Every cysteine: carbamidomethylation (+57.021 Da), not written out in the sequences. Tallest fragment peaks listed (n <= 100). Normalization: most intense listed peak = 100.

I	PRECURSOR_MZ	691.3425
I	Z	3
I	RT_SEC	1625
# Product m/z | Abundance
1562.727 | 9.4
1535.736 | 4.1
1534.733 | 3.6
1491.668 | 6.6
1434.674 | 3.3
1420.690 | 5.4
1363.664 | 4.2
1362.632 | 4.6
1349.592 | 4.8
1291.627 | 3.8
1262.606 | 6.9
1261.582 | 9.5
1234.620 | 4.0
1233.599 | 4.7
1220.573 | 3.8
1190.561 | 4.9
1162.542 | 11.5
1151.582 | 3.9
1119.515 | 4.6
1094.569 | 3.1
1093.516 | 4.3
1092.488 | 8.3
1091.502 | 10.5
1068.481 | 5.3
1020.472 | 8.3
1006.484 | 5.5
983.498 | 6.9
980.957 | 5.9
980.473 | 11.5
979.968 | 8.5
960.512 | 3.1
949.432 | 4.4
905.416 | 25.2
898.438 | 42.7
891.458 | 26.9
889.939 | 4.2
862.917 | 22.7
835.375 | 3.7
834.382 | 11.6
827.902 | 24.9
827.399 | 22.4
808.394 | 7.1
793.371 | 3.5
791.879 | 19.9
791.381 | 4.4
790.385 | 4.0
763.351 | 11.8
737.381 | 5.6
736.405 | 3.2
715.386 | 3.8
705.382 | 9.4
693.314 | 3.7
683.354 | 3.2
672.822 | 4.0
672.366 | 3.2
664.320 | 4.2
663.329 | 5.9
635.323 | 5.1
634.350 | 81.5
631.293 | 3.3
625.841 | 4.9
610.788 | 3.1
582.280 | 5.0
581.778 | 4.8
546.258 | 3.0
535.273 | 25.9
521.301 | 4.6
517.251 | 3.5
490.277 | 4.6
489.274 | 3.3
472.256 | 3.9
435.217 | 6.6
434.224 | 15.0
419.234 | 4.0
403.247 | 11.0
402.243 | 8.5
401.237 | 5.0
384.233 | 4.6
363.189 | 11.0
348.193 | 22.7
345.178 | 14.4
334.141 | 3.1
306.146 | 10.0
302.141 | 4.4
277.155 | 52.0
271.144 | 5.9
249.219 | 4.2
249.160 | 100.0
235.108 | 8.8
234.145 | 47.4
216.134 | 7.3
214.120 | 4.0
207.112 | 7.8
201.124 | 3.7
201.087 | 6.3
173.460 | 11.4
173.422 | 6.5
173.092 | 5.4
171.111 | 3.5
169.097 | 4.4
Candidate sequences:
- LYAAAGAEYRN[+0.9840]WAVTAESK: 0.99
Formula: C93H138N24O30; Calculated mass: 2071.0011 Da; Precursor mass error: +2.2 ppm; Bond coverage: 13 of 18; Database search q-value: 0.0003; Source protein: Major outer membrane protein (HMPREF0397_1003, D5RCR8); Protein's organism: Fusobacterium nucleatum; Precursor neutral mass: 2071.006 Da; Residues the ladder does not order: G6-E8, Y9-R10, A13-V14, S18-K19
Identified fragments: 173.092 y3-18^2 | 201.087 AE internal | 201.124 VT internal | 207.112 YA-28 internal | 214.120 AAA internal | 216.134 y2-18 | 234.145 y2 | 235.108 YA internal | 249.160 a2 | 277.155 b2 | 306.146 YAA internal | 345.178 y3-18 | 348.193 b3 | 363.189 y3 | 419.234 b4 | 434.224 y4 | 472.256 b5-18 | 535.273 y5 | 582.280 b11-18^2 | 663.329 y11^2 | 705.382 y7 | 791.879 y14^2 | 827.399 y15^2 | 827.902 y15^2 M+1 | 862.917 y16^2 | 891.458 y8 | 898.438 y17^2 | 979.968 y18^2 | 980.473 y18^2 M+1 | 1006.484 y9

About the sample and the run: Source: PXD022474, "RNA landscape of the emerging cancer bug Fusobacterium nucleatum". organism=Fusobacterium nucleatum subsp. nucleatum ATCC 23726. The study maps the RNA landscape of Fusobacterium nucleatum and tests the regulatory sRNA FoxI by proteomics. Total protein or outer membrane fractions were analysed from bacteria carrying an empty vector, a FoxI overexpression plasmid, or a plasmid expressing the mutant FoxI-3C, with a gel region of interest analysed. The sample: strain: ATCC 23726. Cleavage enzyme: trypsin. Spectra were recorded on Orbitrap Fusion using HCD fragmentation.